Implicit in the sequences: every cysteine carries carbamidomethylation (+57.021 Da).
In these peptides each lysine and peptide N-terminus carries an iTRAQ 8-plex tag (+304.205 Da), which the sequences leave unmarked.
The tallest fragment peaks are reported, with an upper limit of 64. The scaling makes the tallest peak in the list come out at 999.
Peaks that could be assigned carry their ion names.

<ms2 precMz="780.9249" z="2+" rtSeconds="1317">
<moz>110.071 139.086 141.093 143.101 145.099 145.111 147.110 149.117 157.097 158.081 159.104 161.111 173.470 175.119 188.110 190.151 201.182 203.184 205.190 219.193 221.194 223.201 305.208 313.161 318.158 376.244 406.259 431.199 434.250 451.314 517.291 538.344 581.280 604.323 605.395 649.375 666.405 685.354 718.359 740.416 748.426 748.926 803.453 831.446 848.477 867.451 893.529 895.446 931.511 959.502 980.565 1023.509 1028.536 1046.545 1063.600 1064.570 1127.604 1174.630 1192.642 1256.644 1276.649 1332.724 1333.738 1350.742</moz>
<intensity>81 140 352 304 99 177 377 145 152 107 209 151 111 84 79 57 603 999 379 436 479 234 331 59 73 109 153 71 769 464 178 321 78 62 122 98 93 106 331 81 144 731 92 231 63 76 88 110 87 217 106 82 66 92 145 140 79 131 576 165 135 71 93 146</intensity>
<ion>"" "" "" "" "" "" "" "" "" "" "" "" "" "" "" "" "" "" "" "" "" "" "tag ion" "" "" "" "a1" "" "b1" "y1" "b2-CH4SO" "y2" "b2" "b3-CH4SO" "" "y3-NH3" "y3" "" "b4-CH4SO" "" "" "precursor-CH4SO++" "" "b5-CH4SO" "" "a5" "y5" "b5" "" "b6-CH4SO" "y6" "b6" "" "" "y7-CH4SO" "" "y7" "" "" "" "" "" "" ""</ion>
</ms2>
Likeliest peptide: EM(+15.99)SNLQSK
ID confidence: 99%
Molecular formula: C51[13C]14H113N17[15N]2O22S
Precursor mass error: -5.5 ppm
Bond coverage: 6 of 7
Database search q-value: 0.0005
Observed mass: 1559.835 Da
Residues the ladder does not order: N4-L5

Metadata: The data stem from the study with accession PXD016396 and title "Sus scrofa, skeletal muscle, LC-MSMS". Sample source (organism): Sus scrofa domesticus. Sample conditions: run type: fraction series; strain: Duroc x Landrace x Large White crossbred; material: longissimus dorsi skeletal muscle; multiplexed diets: control (1.31% lysine), lysine deficiency (0.83% lysine), lysine rescue, pooled reference; fraction: 10. Protein digestion was performed with trypsin. MS instrument: Orbitrap Fusion | fragmentation: HCD.